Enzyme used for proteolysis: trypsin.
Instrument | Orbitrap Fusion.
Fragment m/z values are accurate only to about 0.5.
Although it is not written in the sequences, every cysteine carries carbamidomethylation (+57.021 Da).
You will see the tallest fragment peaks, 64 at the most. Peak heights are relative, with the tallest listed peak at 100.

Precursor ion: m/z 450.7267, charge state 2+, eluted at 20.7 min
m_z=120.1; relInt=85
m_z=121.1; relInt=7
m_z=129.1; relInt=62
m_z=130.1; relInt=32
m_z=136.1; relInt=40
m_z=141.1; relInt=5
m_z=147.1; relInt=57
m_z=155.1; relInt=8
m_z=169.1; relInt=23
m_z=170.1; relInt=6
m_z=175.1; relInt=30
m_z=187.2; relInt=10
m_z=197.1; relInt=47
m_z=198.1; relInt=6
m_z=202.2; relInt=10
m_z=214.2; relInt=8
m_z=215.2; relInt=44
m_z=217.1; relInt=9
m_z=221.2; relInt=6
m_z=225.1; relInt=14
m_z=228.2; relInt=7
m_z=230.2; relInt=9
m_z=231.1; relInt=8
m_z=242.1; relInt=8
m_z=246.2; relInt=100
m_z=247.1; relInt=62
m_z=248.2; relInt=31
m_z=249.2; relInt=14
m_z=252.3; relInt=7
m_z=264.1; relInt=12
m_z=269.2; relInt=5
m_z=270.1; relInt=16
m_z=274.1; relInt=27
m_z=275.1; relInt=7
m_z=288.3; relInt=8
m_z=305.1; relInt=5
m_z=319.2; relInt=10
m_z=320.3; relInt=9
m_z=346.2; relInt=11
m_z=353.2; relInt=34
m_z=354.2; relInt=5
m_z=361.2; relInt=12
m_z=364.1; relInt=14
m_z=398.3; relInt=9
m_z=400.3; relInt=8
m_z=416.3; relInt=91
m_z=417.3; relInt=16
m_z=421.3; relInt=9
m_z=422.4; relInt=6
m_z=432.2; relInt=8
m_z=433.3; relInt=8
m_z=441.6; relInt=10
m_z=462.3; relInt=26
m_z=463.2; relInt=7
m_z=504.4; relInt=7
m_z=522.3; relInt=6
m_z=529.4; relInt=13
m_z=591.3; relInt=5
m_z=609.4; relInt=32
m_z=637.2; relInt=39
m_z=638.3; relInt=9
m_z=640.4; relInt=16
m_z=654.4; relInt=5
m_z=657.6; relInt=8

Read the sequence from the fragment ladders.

The precursor m/z of 450.7267 at charge 2+ translates to a neutral mass of 899.439 Da.

Start at 19.018 (water plus a proton) and follow the y series from the C-terminus:
y1 147.1: +128.1 = K/Q
y2 246.2: +99.1 = V
y3 361.2: +115.0 = D
y4 462.3: +101.1 = T
y5 609.4: +147.1 = F
The gap from the last y ion to the whole peptide (MH+) is 291.0, which corresponds to a gap that could be C(+57.02) + M, or K/Q + Y

Partial sequence: <gap 291.0>FTDV(K/Q).

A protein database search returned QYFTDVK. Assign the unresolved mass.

291.0 Da is QY, whose residues add up to 291.122.
Peptide mass: 899.439 Da (calculated).

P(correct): 99%
Assigned peaks:
120.1: immonium F
129.1: y1-H2O
136.1: immonium Y
147.1: y1
228.2: y2-H2O
246.2: y2
264.1: a2
274.1: b2-H2O
305.1: y5++
361.2: y3
421.3: b3-H2O
441.6: precursor-H2O++
462.3: y4
463.2: y4 isotope
522.3: b4-H2O
591.3: y5-H2O
609.4: y5
637.2: b5-H2O
638.3: b5-H2O isotope